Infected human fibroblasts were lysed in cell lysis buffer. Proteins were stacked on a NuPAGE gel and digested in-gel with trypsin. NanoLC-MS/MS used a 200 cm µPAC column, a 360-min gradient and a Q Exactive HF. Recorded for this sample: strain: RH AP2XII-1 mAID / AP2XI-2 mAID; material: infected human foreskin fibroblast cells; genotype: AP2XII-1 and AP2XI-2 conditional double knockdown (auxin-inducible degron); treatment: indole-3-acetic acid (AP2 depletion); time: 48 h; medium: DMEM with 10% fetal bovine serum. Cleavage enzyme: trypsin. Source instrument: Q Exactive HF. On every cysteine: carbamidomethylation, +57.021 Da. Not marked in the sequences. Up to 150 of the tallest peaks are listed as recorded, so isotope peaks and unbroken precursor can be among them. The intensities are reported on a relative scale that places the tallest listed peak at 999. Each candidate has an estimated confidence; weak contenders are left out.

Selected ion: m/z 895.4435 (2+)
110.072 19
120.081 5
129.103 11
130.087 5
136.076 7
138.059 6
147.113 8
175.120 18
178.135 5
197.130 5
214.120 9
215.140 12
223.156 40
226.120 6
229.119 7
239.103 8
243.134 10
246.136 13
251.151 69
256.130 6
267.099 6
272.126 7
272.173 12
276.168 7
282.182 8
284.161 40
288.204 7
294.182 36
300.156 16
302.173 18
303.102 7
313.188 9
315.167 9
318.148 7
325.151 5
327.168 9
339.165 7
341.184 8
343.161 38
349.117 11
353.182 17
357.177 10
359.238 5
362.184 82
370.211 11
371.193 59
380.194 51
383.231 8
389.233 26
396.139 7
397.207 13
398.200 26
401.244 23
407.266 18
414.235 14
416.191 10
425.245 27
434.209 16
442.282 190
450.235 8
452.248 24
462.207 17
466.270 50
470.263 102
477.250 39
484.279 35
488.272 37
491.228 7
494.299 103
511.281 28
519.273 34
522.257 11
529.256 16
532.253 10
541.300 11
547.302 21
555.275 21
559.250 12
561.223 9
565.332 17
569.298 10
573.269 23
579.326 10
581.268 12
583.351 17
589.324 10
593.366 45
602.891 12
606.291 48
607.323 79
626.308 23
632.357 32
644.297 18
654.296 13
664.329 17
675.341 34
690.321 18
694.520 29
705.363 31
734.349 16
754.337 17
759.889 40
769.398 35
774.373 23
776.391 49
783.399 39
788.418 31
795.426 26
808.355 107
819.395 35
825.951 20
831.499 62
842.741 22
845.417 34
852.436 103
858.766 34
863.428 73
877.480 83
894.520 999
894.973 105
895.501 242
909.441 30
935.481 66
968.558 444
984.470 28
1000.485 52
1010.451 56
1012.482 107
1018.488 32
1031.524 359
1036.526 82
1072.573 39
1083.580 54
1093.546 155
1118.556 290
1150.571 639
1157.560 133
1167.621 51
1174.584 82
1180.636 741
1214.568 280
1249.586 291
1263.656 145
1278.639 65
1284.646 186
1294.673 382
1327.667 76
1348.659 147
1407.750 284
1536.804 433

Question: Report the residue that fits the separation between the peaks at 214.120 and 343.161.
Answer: The step is 129.041; glutamate (E) has residue mass 129.043 and matches it.

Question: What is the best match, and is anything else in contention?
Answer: AAAEVVMSPASAVEACVK
Match probability: 99%
Runners-up: none found

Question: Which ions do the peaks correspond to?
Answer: [(129.103, "y1-H2O"), (130.087, "y1-NH3"), (147.113, "y1"), (214.120, "b3"), (315.167, "a4"), (325.151, "b4-H2O"), (343.161, "b4"), (477.250, "y4"), (541.300, "b6"), (606.291, "y5"), (705.363, "y6"), (776.391, "y7"), (845.417, "y8-H2O"), (863.428, "y8"), (909.441, "b10-H2O"), (1031.524, "y10"), (1118.556, "y11"), (1249.586, "y12"), (1348.659, "y13")]
Likely co-fragmented peptide: HLEINPDHSIIETLR (2+, m/z 893.98): y1 175.120, b2 251.151, y2 288.204, b3 380.194, b5 607.323, b7 819.395, y7 831.499, y8 968.558, y9 1083.580, y10 1180.636, y11 1294.673, y12 1407.750, y13 1536.804